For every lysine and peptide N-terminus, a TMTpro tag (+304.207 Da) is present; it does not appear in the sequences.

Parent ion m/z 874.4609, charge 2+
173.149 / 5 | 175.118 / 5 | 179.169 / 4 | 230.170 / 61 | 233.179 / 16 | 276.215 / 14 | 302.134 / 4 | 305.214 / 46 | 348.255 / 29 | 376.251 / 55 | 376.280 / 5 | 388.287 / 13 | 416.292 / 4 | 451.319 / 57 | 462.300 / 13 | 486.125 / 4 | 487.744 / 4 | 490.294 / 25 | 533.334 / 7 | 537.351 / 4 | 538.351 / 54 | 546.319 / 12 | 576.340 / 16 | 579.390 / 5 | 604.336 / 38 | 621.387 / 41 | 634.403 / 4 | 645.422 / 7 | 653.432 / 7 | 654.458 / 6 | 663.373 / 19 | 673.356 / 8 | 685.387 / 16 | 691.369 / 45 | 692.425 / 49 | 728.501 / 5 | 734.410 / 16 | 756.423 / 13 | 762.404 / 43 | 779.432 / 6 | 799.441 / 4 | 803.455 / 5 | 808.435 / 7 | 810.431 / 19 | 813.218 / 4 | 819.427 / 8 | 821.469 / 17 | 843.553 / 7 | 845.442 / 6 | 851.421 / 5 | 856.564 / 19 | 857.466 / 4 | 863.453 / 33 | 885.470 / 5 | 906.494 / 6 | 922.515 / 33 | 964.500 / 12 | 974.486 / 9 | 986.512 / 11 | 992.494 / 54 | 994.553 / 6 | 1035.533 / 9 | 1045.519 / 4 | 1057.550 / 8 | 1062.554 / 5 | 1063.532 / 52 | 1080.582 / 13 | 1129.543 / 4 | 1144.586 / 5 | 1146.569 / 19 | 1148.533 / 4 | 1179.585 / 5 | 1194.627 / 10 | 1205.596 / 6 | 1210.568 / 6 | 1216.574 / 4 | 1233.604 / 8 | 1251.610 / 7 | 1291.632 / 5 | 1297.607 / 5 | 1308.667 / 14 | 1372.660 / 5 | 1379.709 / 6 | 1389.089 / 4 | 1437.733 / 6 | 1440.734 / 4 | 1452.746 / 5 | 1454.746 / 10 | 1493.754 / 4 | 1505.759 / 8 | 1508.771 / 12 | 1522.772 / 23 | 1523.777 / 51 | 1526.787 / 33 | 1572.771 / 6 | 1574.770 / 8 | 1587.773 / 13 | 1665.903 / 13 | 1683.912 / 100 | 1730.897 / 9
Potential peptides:
- ANNSATEAM(ox)SK | 99%
Calculated monoisotopic mass: 1746.9067 Da
Error: +0.3 ppm
Source protein: Desmoplakin (Dsp, E9Q557)
Organism: Mus musculus
Residues the ladder does not order: none
Peak annotations:
ion	m/z
y1	451.319
b1	376.251
b7	992.494
y2	538.351
b8	1063.532
y4-64	692.425
whole tag	305.214
b4	691.369
b5	762.404
y3-64	621.387
b3	604.336
y6-64	922.515
b6	863.453
a1	348.255
b2	490.294
a4	663.373
b9-64	1146.569
y5-64	821.469
a3	576.340
a5	734.410
y3	685.387
y10-64	1308.667
a2	462.300
y4	756.423
y8-64	1080.582
a7	964.500
y6	986.512
y9-64	1194.627
a8	1035.533
b7-18	974.486
y7	1057.550
b4-18	673.356
b10-64	1233.604
b6-18	845.442
b9	1210.568
b10	1297.607
y5	885.470
y10	1372.660
y8	1144.586
b8-18	1045.519
internal ATE	302.134

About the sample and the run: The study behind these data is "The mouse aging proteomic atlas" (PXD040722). Sample: Mus musculus. Digestion of the proteins employed trypsin. Acquisition was done on Orbitrap Fusion Lumos.